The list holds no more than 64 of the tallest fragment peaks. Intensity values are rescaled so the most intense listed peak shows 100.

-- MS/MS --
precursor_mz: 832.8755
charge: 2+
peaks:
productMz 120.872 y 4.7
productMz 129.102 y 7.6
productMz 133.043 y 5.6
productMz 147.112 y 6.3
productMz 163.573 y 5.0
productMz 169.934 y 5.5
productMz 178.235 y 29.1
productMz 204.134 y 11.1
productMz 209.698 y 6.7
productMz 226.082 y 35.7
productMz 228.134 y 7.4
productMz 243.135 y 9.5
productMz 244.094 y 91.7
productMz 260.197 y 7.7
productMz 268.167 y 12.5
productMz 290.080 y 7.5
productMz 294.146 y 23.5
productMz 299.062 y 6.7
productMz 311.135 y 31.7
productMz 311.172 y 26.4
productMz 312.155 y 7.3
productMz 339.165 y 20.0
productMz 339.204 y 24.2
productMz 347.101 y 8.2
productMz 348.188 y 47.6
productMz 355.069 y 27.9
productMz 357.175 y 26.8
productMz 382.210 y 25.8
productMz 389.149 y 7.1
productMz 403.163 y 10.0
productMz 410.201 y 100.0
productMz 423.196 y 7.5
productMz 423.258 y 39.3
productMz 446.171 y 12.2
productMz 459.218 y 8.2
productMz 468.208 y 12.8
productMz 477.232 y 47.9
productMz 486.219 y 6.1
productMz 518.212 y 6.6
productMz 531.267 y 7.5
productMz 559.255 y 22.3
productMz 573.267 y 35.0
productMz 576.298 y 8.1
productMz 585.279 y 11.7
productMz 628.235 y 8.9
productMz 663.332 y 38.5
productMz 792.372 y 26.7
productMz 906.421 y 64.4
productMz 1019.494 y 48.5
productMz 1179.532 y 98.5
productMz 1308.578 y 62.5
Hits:
- ENLEC[Carbamidomethyl]LNESVEGSGK, confident, 99%
Modified residues: carbamidomethylation on C5; Chemical formula: C66H109N19O29S; Intensity explained: 59%; Cleavages seen: 12 of 14; Source protein: PITH domain-containing protein GA19395 (LOC113501212, A0A7E5WCE9); Protein positions: 33-47; Precursor neutral mass: 1663.736 Da; Order not fixed by the main ion series: E1-N2, G12-S13
Annotation: 1179.53 is y11 | 244.09 is b2 | 906.42 is y9 | 1308.58 is y12 | 1019.49 is y10 | 477.23 is y5 | 348.19 is y4 | 663.33 is y7 | 226.08 is b2-H2O | 357.18 is b3 | 792.37 is y8 | 339.17 is b3-H2O | 468.21 is b4-H2O | 204.13 is y2 | 403.16 is LEC[Carbamidomethyl] internal | 243.14 is LE internal | 628.24 is b5-H2O | 459.22 is y5-H2O | 576.30 is y6 | 129.10 is y1-H2O | 290.08 is EC[Carbamidomethyl] internal | 228.13 is NL internal | 147.11 is y1 | 486.22 is b4 | 133.04 is immonium C(cam)

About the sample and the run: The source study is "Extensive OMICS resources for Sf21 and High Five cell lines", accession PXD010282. The study's record names Spodoptera frugiperda and Trichoplusia ni. Experimental condition: strain: High Five; material: cells; extract: tryptic peptides, high pH reversed-phase prefractionated; method: MaxQuant Andromeda peak list, HCD FTMS. enzyme=trypsin. Where isotope peaks gave a fragment's charge, it was converted to its singly charged m/z.